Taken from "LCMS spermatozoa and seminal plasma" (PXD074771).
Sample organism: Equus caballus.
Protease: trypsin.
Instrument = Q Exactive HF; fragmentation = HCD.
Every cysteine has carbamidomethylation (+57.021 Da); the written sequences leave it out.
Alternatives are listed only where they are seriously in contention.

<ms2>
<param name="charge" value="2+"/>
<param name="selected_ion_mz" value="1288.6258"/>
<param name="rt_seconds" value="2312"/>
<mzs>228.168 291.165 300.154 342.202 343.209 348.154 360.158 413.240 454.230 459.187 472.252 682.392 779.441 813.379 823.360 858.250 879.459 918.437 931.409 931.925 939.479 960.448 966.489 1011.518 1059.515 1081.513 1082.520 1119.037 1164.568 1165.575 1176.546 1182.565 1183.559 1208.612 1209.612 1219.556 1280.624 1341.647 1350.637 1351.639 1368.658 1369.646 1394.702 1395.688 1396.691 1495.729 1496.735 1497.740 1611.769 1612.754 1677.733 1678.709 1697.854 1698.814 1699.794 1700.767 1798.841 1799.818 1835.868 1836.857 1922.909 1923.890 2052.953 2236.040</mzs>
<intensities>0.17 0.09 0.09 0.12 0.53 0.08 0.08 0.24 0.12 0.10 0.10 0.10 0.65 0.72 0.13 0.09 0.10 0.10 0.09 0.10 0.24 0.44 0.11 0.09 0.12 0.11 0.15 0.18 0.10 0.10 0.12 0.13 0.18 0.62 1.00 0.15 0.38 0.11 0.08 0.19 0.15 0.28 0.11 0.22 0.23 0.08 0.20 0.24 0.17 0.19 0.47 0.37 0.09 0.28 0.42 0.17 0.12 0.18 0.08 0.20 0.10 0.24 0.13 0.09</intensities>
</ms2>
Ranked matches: {"LIDALESHSDTWPTACPPLEPAR": 0.99}
Modifications: only the fixed ones
Molecular formula: C113H174N30O37S
Precursor error: -0.2 ppm
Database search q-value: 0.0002
Organism: Equus caballus
Neutral mass: 2575.237 Da
Order taken from the database: L1-D3, L5-H8, P13-A15, P18-L19, P21-R23
Fragment matches: 343.209: y3, 472.252: y4, 682.392: y6, 779.441: y7, 939.479: y8, 1208.612: y11, 1394.702: y12, 1495.729: y13, 1082.520: y19++, 342.202: b3, 413.240: b4, 879.459: b8, 966.489: b9, 1081.513: b10, 1182.565: b11, 1368.658: b12, 1350.637: b12-H2O, 300.154: int(IDA), 1183.559: b11 iso1